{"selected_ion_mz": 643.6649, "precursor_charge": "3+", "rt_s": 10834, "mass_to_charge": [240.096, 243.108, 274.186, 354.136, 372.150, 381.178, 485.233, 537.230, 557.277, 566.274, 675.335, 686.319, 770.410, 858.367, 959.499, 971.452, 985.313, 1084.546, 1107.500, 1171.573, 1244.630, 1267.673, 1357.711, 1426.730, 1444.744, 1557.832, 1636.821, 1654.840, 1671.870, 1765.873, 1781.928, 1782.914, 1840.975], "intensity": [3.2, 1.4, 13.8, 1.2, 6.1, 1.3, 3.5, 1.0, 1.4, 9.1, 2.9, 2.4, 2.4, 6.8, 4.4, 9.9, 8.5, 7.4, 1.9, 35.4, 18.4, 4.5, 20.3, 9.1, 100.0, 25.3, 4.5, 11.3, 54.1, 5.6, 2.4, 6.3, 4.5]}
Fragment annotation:
274.186,y2+
675.335,y6+
959.499,y8+
566.274,y10++
1244.630,y11+
1357.711,y12+
1444.744,y13+
1557.832,y14+
1671.870,y15+
372.150,b3+
485.233,b4+
1426.730,y13-H2O+
770.410,y14-H2O++
1654.840,y15-NH3+
1781.928,y16-H2O+
1782.914,y16-NH3+
240.096,b2-H2O+
354.136,b3-H2O+
243.108,int QN
Sequence: [+42.0106]-SQNLSILGDRQTGQDVR
Chance of being right: 99%
Modifications: acetylation on the N-terminus; Precursor error: +0.9 ppm; Cleavages seen: 9 of 16

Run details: This sample is of Physcomitrium patens origin. Digestion was done with trypsin. Measured on LTQ Orbitrap Velos.